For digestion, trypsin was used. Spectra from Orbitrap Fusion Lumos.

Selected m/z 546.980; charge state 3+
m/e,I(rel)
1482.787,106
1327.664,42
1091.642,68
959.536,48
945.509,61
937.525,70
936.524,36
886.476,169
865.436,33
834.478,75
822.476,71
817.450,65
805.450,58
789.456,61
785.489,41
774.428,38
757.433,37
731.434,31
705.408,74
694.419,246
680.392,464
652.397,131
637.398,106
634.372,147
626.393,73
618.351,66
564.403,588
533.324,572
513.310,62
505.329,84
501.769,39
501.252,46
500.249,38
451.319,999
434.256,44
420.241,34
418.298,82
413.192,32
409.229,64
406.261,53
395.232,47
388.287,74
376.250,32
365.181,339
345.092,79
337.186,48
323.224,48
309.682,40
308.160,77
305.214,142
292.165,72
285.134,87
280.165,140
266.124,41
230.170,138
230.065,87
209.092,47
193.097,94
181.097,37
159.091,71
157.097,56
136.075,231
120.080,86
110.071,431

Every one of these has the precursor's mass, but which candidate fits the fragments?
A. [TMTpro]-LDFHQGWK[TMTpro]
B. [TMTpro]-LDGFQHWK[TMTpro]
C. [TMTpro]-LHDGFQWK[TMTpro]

The answer is A. For the b and y ions, the match counts are 12 for A, 5 for B and 4 for C.

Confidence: secure
Peak labels:
ion	m/z
y1 +K[TMTpro]	451.319
y2 +W	637.398
y3 +G	694.419
y4 +Q	822.476
y5 +H	959.536
b1 +[TMTpro]-L	418.298
b2 +D	533.324
b3 +F	680.392
b4 +H	817.450
b4++	409.229
b5 +Q	945.509
b6++ +G	501.769
y4-NH3	805.450
a2	505.329
a3	652.397
a4	789.456
int HQ	266.124
int FH	285.134
int FHQ	413.192
imm. H	110.071
imm. F	120.080
imm. W	159.091
whole tag	305.214